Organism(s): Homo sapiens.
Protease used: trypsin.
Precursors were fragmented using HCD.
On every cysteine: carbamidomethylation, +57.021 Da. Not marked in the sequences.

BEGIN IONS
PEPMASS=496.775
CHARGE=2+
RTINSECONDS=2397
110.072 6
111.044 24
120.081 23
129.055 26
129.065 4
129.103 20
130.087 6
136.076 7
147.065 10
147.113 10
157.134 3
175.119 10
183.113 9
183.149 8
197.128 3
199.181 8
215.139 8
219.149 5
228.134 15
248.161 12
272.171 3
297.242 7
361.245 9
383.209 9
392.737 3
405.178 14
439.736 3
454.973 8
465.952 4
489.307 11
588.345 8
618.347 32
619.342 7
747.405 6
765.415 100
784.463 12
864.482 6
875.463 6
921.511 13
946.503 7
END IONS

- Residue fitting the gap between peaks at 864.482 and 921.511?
  The match is glycine (G): gap 57.029, residue mass 57.021.

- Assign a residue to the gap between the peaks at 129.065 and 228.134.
  The gap comes to 99.069. The residue that fits is valine (V), residue mass 99.068.

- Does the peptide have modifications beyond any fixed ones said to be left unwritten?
  No modifications to list.

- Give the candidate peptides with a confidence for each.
  AGVFEQITK
Reliability: confident, 99%
Next best: none in contention

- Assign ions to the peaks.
  120.081 immonium F; 129.065 b2; 129.103 y1-H2O; 130.087 y1-NH3; 147.113 y1; 197.128 IT-H2O internal; 215.139 IT internal; 228.134 b3; 248.161 y2; 361.245 y3; 383.209 y6++; 405.178 FEQ internal; 489.307 y4; 618.347 y5; 747.405 y6-H2O; 765.415 y6; 864.482 y7; 921.511 y8

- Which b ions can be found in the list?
  b2 and b3.

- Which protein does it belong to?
  Neuropilin and tolloid-like protein 2 (NETO2, Q8NC67), residues 337 to 345.

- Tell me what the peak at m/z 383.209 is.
  m/z 383.209 is labelled y6++, which refers to the last 6 residues (FEQITK), charge 2+.